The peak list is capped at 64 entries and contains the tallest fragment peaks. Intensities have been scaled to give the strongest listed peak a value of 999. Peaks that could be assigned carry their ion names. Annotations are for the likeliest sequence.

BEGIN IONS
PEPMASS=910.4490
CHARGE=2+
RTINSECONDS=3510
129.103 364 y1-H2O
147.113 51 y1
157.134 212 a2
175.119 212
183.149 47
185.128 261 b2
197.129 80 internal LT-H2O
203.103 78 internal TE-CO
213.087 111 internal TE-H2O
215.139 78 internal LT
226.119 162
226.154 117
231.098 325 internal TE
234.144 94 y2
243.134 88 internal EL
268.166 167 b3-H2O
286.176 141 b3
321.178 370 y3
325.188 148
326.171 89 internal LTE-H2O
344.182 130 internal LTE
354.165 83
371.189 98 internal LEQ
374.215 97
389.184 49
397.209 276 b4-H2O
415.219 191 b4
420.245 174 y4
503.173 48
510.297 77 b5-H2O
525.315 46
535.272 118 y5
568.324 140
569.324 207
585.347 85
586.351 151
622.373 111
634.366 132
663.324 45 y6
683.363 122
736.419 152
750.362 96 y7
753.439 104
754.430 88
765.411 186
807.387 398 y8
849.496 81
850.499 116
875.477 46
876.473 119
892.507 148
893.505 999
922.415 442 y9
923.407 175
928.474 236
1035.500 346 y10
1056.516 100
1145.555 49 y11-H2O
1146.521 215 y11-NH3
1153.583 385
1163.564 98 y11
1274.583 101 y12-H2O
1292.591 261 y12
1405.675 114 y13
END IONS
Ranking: {"ALTELEQLDGSQDVSSK": "99%"}
PTMs: none
Calculated mass: 1818.8847 Da
Mass error: -0.7 ppm
Backbone bonds with an ion: 15 of 16
Protein: Oxysterol-binding protein (DPMN_100244, A0A9D4LFJ3)
Observed mass: 1818.883 Da
Stretches of unproven order: A1-L2

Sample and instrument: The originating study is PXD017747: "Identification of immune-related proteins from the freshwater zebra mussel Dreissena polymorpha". Material from Dreissena polymorpha was analysed. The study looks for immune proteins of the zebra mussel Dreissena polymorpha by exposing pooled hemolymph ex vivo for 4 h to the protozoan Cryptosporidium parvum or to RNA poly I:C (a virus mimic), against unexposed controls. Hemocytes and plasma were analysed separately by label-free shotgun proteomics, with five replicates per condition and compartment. Cleavage enzyme: trypsin. Spectra from Q Exactive HF.